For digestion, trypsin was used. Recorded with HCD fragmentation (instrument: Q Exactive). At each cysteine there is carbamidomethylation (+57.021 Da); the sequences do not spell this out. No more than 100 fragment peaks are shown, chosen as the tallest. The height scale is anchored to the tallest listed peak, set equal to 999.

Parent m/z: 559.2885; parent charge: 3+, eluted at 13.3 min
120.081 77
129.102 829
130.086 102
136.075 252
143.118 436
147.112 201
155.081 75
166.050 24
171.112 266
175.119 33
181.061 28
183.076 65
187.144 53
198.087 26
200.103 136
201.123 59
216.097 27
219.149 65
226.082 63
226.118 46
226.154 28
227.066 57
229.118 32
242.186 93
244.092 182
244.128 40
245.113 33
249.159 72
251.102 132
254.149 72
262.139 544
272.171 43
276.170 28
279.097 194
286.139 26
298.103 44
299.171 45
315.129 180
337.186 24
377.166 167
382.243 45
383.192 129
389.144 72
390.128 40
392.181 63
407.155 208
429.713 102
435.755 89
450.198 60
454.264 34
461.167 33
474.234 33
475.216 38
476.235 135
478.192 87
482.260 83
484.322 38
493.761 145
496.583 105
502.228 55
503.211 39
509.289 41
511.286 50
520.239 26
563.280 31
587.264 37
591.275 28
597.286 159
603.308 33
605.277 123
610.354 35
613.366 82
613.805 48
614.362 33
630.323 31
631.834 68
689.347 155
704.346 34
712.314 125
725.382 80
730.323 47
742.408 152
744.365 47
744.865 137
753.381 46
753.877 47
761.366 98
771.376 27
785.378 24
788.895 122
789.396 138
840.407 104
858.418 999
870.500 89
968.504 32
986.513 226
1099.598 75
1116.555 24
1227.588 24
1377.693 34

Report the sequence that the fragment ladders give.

Precursor: m/z 559.2885; charge: 3+; neutral mass: 1674.844 Da.

y series | from C-terminus | start H2O + H+ (19.018):
y1 147.112: +128.094 = K
y2 262.139: +115.027 = D
y3 377.166: +115.027 = D
y4 476.235: +99.069 = V
y5 605.277: +129.042 = E
y6 704.346: +99.069 = V
y7 761.366: +57.020 = G
y8 858.418: +97.052 = P
y9 986.513: +128.095 = K
y10 1099.598: +113.085 = L/I
y12 1377.693: +278.095 = a gap that could be D + Y, or F + M, or M + M(+15.99)
Delta (MH+ - last y): 298.16 = a stretch that the mass alone does not identify

b-ion series, N-terminus onward, starting at 1.007 (a proton):
b2 171.112: +170.105 = a gap that could be A + V, or G + L/I
b3 299.171: +128.059 = Q

Reading, N- to C-terminus: [gap 170.105]Q[gap 278.095]LKPGVEVDDK (unresolved stretches are given as masses). Read L as L or I.

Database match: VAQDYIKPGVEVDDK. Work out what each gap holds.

170.105: VA, 170.106 by calculation
278.095: DY, 278.090 by calculation
Peptide mass: 1674.846 Da (calculated).

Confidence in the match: 0.99
Peak labels:
  129.102 y1-H2O
  130.086 y1-NH3
  136.075 Y immonium
  143.118 a2
  147.112 y1
  155.081 internal-PG
  171.112 b2
  200.103 internal-AQ
  201.123 internal-VE-CO
  216.097 internal-QD-CO
  226.154 internal-KP
  229.118 internal-VE
  242.186 internal-IK
  244.092 internal-QD
  244.128 y2-H2O
  245.113 y2-NH3
  251.102 internal-DY-CO
  254.149 internal-PGV
  262.139 y2
  279.097 internal-DY
  286.139 internal-GVE
  299.171 b3
  315.129 internal-AQD
  377.166 y3
  382.243 internal-KPGV
  383.192 internal-PGVE
  392.181 internal-DYI
  407.155 internal-QDY
  429.713 y8^2+
  476.235 y4
  478.192 internal-AQDY
  482.260 internal-PGVEV
  493.761 y9^2+
  520.239 internal-QDYI
  587.264 y5-H2O
  597.286 internal-PGVEVD
  605.277 y5
  631.834 y11^2+
  689.347 y12^2+
  704.346 y6
  744.365 y13-H2O^2+
  744.865 y13-NH3^2+
  753.381 y13^2+
  753.877 y13^2+ iso1
  761.366 y7
  788.895 y14^2+
  789.396 y14^2+ iso1
  840.407 y8-H2O
  858.418 y8
  968.504 y9-H2O
  986.513 y9
  1099.598 y10
  1377.693 y12